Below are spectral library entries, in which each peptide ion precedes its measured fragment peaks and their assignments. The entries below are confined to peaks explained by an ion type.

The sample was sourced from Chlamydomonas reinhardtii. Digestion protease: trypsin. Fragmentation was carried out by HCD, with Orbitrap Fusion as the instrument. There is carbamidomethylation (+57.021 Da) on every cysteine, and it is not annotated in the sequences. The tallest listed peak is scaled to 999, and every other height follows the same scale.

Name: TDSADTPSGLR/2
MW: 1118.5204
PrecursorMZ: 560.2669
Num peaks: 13
175.119 160 y1
189.087 443 a2
217.082 784 b2
286.103 226 b3-H2O
304.113 193 b3
357.140 240 b4-H2O
472.168 226 b5-H2O
529.308 999 y5
551.261 190 precursor-H2O^2
630.357 912 y6
745.383 889 y7
816.421 430 y8
903.453 858 y9
Estimated probability: 99%

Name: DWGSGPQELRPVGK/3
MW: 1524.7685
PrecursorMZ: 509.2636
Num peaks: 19
129.102 97 y1-H2O
130.086 66 y1-NH3
147.113 69 y1
159.092 68 imm. W
204.134 132 y2
274.118 613 a2
284.102 80 b2-H2O
302.113 212 b2
400.255 119 y4
455.260 57 y8-NH3^2
512.301 245 y9^2
540.812 168 y10^2
541.312 204 y10^2 iso1
556.358 69 y5
584.328 195 y11^2
603.833 99 y12-H2O^2
612.838 999 y12^2
669.441 91 y6
798.483 195 y7
Estimated probability: 99%